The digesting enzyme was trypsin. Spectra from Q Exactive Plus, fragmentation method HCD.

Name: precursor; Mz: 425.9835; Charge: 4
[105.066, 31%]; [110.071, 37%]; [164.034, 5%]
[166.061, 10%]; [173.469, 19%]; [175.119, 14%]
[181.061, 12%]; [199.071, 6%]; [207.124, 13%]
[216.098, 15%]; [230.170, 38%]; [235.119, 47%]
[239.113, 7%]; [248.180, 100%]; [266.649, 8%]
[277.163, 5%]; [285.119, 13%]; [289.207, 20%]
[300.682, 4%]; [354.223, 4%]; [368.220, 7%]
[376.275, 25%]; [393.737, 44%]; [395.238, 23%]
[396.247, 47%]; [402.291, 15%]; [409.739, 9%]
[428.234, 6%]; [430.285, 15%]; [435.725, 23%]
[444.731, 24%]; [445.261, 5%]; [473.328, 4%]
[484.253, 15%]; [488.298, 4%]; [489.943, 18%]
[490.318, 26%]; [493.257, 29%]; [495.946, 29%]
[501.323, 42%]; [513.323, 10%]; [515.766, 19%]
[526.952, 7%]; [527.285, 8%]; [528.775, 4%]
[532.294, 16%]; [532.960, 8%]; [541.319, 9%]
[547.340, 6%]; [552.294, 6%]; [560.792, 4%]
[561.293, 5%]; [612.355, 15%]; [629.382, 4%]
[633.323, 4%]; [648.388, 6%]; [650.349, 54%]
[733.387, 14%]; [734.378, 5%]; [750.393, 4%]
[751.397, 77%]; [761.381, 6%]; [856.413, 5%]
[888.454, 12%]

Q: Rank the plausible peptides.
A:
#1 [TMT6plex]-SQSIAPHTC[Carbamidomethyl]NK[TMT6plex], probability 99%

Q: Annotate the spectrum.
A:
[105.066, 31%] [?]; [110.071, 37%] [imm(H)]; [164.034, 5%] [?]
[166.061, 10%] [?]; [173.469, 19%] [?]; [175.119, 14%] [?]
[181.061, 12%] [?]; [199.071, 6%] [?]; [207.124, 13%] [?]
[216.098, 15%] [?]; [230.170, 38%] [whole tag]; [235.119, 47%] [?]
[239.113, 7%] [?]; [248.180, 100%] [?]; [266.649, 8%] [?]
[277.163, 5%] [?]; [285.119, 13%] [?]; [289.207, 20%] [a(1)]
[300.682, 4%] [?]; [354.223, 4%] [?]; [368.220, 7%] [?]
[376.275, 25%] [y(1)]; [393.737, 44%] [?]; [395.238, 23%] [?]
[396.247, 47%] [?]; [402.291, 15%] [?]; [409.739, 9%] [?]
[428.234, 6%] [b(2)-NH3]; [430.285, 15%] [?]; [435.725, 23%] [y(5)-H2O^2]
[444.731, 24%] [y(5)^2]; [445.261, 5%] [b(2)]; [473.328, 4%] [?]
[484.253, 15%] [y(6)-H2O^2]; [488.298, 4%] [?]; [489.943, 18%] [?]
[490.318, 26%] [y(2)]; [493.257, 29%] [y(6)^2]; [495.946, 29%] [?]
[501.323, 42%] [?]; [513.323, 10%] [?]; [515.766, 19%] [?]
[526.952, 7%] [?]; [527.285, 8%] [?]; [528.775, 4%] [y(7)^2]
[532.294, 16%] [b(3)]; [532.960, 8%] [?]; [541.319, 9%] [?]
[547.340, 6%] [?]; [552.294, 6%] [?]; [560.792, 4%] [?]
[561.293, 5%] [?]; [612.355, 15%] [?]; [629.382, 4%] [?]
[633.323, 4%] [y(3)-NH3]; [648.388, 6%] [?]; [650.349, 54%] [y(3)]
[733.387, 14%] [y(4)-H2O]; [734.378, 5%] [?]; [750.393, 4%] [?]
[751.397, 77%] [y(4)]; [761.381, 6%] [?]; [856.413, 5%] [?]
[888.454, 12%] [y(5)]

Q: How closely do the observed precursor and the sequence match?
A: Calculated m/z: 425.9843; error: -1.9 ppm.

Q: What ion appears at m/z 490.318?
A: The annotation at m/z 490.318 is y(2), which stands for the last 2 residues (NK), charge 1+.

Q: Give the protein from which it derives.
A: Glucanase (CTHT_0045780, G0S9G3, Chaetomium thermophilum), residues 221 to 231.